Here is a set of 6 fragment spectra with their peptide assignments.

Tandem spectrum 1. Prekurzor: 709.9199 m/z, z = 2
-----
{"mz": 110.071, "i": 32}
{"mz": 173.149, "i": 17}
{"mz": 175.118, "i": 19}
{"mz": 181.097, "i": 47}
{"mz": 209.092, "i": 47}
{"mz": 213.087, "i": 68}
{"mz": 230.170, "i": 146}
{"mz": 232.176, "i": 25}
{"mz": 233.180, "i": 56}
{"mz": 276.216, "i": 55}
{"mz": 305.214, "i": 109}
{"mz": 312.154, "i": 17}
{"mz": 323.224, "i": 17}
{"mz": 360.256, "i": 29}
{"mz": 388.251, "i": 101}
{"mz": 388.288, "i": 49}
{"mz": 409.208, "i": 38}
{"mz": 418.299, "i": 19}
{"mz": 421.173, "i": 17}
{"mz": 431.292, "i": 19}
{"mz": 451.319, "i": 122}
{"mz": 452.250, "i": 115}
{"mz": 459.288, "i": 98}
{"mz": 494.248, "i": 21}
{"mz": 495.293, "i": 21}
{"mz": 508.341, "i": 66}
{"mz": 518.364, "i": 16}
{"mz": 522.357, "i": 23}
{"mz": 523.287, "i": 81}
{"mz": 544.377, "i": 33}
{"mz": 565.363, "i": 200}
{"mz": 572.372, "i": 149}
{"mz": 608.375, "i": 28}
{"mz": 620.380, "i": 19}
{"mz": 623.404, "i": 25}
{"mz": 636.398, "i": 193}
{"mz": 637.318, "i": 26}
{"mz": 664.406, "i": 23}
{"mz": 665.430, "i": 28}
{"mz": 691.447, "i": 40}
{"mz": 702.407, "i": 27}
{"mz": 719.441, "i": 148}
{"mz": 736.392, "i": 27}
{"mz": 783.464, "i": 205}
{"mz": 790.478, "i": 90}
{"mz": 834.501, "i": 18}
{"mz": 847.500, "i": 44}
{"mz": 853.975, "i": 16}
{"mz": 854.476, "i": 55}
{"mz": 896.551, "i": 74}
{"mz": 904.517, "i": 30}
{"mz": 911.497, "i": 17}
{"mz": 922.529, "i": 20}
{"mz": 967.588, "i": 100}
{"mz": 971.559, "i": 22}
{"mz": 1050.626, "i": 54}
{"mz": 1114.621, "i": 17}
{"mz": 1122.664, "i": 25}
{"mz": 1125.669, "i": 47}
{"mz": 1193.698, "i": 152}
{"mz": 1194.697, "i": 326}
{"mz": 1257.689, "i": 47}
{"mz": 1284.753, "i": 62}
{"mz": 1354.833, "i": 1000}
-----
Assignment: (+304.21)-M(+15.99)ALFAGGK(+304.21), 0.99
Assignments: y(1) (451.32), y(2) (508.34), y(3) (565.36), y(4) (636.40), y(5) (783.46), y(6) (896.55), y(7) (967.59), b(1) (452.25), b(2) (523.29), b(5) (854.48), b(6) (911.50), b(2)-64 (459.29), b(3)-64 (572.37), b(4)-64 (719.44), b(5)-64 (790.48), b(6)-64 (847.50), b(7)-64 (904.52), a(2) (495.29), a(3) (608.38), cleaved tag (305.21)

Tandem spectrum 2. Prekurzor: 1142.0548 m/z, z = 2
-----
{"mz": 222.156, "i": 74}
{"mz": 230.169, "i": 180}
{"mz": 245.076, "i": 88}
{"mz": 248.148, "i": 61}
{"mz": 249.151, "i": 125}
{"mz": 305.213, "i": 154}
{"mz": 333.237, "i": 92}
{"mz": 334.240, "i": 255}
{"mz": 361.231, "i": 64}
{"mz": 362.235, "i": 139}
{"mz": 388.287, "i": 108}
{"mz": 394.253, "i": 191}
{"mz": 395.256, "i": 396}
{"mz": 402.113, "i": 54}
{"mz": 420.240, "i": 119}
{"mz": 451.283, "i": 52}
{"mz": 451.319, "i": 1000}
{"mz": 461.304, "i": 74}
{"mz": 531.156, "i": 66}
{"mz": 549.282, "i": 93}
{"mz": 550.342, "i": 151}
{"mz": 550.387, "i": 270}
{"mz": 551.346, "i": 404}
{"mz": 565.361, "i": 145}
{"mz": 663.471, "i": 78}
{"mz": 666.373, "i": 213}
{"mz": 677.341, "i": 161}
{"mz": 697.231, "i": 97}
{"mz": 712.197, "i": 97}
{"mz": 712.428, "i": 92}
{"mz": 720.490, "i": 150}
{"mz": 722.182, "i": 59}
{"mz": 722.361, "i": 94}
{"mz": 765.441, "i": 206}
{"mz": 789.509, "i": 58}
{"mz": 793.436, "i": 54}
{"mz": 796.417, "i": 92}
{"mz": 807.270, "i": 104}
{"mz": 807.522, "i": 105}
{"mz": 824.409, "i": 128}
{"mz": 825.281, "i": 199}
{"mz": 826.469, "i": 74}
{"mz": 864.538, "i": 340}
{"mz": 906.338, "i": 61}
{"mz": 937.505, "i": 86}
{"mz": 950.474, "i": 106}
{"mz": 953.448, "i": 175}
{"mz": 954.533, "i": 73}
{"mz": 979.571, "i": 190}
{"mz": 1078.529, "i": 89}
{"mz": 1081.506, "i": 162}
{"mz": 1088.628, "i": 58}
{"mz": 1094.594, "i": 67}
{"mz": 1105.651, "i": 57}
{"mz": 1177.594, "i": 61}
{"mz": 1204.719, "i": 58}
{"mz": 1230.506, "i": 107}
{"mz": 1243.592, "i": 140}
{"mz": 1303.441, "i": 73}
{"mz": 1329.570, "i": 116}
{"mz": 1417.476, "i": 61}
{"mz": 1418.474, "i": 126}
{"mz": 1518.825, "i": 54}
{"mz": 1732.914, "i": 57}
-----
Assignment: [+304.2071]-DEQFEQC[+45.9877]VQNFNK[+304.2071], 0.90
Assignments: y(1) (451.32), y(2) (565.36), y(3) (712.43), y(4) (826.47), y(5) (954.53), b(1) (420.24), b(2) (549.28), b(3) (677.34), b(4) (824.41), b(5) (953.45), b(6) (1081.51), b(7) (1230.51), b(8) (1329.57), y(5)-17 (937.51), a(4) (796.42), cleaved tag (305.21)

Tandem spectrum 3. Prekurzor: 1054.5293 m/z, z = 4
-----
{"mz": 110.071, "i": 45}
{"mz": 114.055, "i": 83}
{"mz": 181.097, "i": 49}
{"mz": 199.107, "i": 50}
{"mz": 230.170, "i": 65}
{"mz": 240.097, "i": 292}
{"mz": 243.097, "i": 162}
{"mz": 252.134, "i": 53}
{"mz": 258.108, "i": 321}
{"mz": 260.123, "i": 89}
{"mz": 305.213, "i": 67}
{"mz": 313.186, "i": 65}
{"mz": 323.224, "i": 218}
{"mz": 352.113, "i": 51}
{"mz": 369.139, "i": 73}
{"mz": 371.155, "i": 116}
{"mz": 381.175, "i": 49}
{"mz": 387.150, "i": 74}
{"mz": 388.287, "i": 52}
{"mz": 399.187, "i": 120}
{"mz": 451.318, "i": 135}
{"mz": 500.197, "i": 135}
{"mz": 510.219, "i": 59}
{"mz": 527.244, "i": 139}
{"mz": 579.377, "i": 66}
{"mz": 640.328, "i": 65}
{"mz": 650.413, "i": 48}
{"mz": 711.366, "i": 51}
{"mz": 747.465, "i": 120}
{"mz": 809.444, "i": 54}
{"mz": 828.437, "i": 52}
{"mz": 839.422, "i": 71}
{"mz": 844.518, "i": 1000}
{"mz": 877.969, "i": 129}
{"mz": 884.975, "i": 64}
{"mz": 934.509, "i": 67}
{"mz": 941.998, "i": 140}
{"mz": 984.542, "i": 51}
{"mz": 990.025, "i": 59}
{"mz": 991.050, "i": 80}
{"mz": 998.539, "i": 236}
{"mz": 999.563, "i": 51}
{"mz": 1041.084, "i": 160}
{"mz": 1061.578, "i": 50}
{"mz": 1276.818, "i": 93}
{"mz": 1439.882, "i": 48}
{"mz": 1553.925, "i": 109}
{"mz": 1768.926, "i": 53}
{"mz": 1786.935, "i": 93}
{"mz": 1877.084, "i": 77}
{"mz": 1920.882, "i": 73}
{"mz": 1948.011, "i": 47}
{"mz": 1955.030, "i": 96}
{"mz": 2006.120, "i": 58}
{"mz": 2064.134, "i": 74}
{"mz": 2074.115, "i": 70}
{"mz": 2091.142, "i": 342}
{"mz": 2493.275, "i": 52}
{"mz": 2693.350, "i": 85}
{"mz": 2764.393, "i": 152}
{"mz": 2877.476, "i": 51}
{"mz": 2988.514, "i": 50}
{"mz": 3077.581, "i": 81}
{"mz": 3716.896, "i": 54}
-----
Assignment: (+42.01)-AEQEPTAEQLAQIAAENEEDEHSVNYK(+304.21)PPAQK(+304.21), 0.99
Assignments: y(1) (451.32), y(2) (579.38), y(3) (650.41), y(4) (747.47), y(5) (844.52), y(6) (1276.82), y(7) (1439.88), y(8) (1553.93), y(11) (1877.08), y(12) (2006.12), y(16) (2493.28), y(18) (2693.35), y(19) (2764.39), y(20) (2877.48), b(1) (114.06), b(2) (243.10), b(3) (371.16), b(4) (500.20), y(21)-17 (2988.51), int QLA (313.19), int EQE-18 (369.14), int EQE (387.15), int EPTA (399.19), int PTAEQ (527.24), int PTAEQL (640.33), imm. H (110.07), cleaved tag (305.21)

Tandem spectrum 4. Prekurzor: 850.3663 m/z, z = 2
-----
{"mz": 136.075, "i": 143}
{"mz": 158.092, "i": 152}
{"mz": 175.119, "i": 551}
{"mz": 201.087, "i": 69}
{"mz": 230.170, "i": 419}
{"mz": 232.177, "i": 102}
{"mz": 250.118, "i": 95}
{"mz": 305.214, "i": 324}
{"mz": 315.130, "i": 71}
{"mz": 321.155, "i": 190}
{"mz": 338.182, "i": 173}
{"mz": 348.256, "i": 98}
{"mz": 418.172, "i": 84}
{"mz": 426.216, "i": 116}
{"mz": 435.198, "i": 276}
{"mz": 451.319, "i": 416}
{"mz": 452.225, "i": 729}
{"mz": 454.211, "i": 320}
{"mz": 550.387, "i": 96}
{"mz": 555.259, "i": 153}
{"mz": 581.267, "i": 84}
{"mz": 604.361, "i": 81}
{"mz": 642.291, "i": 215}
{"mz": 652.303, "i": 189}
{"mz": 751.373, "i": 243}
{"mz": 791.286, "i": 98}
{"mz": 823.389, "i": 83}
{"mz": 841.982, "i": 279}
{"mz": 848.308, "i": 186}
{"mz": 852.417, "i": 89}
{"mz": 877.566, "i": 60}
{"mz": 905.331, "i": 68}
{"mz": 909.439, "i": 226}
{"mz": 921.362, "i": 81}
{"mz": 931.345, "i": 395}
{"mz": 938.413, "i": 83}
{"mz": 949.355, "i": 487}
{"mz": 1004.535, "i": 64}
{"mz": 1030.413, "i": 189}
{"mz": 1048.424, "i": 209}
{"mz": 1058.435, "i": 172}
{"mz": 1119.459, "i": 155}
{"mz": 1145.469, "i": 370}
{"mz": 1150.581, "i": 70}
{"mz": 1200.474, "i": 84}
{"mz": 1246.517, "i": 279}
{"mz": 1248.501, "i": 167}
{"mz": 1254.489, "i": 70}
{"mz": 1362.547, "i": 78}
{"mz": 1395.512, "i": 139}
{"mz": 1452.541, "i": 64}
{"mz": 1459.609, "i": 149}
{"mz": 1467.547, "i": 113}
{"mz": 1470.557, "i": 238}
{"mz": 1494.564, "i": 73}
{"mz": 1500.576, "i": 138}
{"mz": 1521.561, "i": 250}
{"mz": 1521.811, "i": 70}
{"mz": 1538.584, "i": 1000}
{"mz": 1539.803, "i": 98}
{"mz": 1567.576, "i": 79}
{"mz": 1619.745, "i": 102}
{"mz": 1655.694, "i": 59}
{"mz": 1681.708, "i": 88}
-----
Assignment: [+304.2071]-C[+45.9877]TSC[+45.9877]GTVAENYR, 0.90
Assignments: y(1) (175.12), y(2) (338.18), y(3) (452.23), y(4) (581.27), y(5) (652.30), y(6) (751.37), y(7) (852.42), y(8) (909.44), y(9) (1058.44), y(10) (1145.47), y(11) (1246.52), b(1) (454.21), b(2) (555.26), b(3) (642.29), b(4) (791.29), b(5) (848.31), b(6) (949.36), b(7) (1048.42), b(8) (1119.46), b(9) (1248.50), b(10) (1362.55), y(1)-17 (158.09), y(2)-17 (321.16), y(3)-17 (435.20), b(6)-18 (931.35), b(7)-18 (1030.41), a(1) (426.22), a(6) (921.36), int AE (201.09), int AEN (315.13), imm. Y (136.08), cleaved tag (305.21)

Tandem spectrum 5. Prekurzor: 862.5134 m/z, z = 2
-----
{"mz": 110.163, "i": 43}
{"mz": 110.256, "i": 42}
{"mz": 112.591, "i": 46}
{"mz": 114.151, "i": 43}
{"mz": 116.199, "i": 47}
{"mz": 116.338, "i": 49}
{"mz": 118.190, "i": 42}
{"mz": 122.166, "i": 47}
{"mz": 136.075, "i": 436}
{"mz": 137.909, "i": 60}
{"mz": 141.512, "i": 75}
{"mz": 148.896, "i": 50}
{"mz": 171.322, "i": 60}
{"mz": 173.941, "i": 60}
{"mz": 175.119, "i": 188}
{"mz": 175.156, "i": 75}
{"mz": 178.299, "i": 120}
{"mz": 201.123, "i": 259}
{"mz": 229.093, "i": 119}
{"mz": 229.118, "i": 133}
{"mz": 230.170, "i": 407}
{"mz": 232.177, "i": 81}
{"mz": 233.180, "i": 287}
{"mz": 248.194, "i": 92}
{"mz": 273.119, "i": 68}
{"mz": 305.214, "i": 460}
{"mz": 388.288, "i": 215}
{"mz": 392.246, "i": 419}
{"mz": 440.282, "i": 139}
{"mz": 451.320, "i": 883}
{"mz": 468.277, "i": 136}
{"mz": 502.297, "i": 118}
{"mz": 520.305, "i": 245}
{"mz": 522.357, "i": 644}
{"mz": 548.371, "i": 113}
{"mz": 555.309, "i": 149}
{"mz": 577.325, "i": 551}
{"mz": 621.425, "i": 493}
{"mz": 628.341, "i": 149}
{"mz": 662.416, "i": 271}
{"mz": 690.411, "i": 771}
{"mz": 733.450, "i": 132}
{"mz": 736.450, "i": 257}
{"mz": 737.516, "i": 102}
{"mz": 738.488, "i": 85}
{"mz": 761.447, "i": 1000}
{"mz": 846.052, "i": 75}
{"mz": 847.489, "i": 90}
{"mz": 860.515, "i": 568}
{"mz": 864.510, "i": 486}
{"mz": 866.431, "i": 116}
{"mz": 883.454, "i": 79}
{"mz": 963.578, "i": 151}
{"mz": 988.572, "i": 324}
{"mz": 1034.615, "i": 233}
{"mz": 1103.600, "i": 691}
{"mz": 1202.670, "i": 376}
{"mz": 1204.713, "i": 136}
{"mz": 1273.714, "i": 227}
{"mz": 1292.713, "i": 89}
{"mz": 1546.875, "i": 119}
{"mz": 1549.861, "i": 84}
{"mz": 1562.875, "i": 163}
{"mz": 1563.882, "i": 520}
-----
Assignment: (+304.21)-SQGLAVQDVAK(+304.21), 0.99
Assignments: y(1) (451.32), y(2) (522.36), y(3) (621.43), y(4) (736.45), y(5) (864.51), y(6) (963.58), y(7) (1034.62), y(9) (1204.71), b(1) (392.25), b(2) (520.31), b(3) (577.33), b(4) (690.41), b(5) (761.45), b(6) (860.52), b(7) (988.57), b(8) (1103.60), b(9) (1202.67), b(10) (1273.71), y(5)-17 (847.49), b(2)-18 (502.30), a(4) (662.42), a(5) (733.45), cleaved tag (305.21)

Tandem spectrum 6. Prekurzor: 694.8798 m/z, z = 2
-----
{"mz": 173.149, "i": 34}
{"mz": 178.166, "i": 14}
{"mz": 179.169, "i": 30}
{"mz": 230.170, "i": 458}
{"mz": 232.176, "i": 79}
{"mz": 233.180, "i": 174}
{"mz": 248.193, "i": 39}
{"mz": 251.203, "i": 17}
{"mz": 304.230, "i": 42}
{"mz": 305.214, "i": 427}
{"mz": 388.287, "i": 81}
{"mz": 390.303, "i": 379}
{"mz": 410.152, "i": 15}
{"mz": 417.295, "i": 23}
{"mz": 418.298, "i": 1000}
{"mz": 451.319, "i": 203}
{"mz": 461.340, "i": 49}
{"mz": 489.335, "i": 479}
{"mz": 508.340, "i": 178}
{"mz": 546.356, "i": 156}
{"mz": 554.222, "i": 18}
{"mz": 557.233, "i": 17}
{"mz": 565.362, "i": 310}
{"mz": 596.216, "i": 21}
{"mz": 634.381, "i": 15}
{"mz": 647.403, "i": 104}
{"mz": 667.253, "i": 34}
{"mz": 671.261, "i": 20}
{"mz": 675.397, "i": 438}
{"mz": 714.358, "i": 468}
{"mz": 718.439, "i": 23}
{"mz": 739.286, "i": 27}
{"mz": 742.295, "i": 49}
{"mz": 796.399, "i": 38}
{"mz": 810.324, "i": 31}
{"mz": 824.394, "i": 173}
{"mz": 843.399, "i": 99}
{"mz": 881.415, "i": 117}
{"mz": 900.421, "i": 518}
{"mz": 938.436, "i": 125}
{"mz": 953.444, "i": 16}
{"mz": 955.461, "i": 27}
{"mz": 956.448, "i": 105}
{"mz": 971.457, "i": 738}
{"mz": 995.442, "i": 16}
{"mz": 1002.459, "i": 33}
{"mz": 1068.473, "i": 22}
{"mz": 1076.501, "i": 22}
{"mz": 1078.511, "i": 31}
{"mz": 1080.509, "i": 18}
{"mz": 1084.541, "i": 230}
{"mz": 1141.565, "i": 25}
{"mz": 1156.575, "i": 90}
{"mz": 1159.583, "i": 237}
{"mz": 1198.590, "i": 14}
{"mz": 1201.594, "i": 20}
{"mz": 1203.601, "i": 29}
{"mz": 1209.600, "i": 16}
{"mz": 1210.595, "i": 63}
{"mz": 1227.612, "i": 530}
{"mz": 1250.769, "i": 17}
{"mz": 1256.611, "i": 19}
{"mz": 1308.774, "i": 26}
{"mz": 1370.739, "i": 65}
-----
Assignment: [+304.2071]-LAGEC[+45.9877]GGK[+304.2071], 0.90
Assignments: y(1) (451.32), y(2) (508.34), y(3) (565.36), y(4) (714.36), y(5) (843.40), y(6) (900.42), y(7) (971.46), b(1) (418.30), b(2) (489.34), b(3) (546.36), b(4) (675.40), b(5) (824.39), b(6) (881.42), b(7) (938.44), y(7)-18 (953.44), a(1) (390.30), a(2) (461.34), a(4) (647.40), a(5) (796.40), cleaved tag (305.21)

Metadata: Organism of origin: Mus musculus. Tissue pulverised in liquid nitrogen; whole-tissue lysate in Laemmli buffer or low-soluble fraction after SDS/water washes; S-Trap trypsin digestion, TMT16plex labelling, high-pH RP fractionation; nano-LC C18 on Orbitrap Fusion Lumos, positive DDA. Proteolysis was carried out with trypsin. Acquisition was done on Orbitrap Fusion Lumos.